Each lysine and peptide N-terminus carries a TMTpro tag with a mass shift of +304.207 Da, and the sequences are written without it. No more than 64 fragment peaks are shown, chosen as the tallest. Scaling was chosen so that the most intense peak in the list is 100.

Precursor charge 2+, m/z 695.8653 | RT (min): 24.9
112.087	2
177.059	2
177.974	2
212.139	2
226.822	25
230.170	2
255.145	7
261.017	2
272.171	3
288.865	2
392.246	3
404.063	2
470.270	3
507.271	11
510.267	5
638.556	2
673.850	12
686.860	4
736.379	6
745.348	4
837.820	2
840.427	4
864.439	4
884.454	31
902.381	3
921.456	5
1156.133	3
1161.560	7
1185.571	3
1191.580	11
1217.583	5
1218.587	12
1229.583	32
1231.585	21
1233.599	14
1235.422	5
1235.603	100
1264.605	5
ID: SDTQQGPTPR (near certain)
Molecular formula: C51[13C]7H96N16[15N]2O21 | Precursor error: -0.9 ppm | Neutral mass: 1389.716 Da
Annotation:
| m/z | ion |
|---|---|
| 112.087 | Imm-R-NH3 |
| 255.145 | y2-NH3 |
| 272.171 | y2 |
| 392.246 | b1 |
| 470.270 | y4 |
| 507.271 | b2 |
| 510.267 | y5-NH3 |
| 686.860 | p-H2O++ |
| 736.379 | b4 |
| 864.439 | b5 |
| 884.454 | y8 |
| 921.456 | b6 |

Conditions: The sample was digested using trypsin. For these measurements the instrument was Orbitrap Fusion Lumos.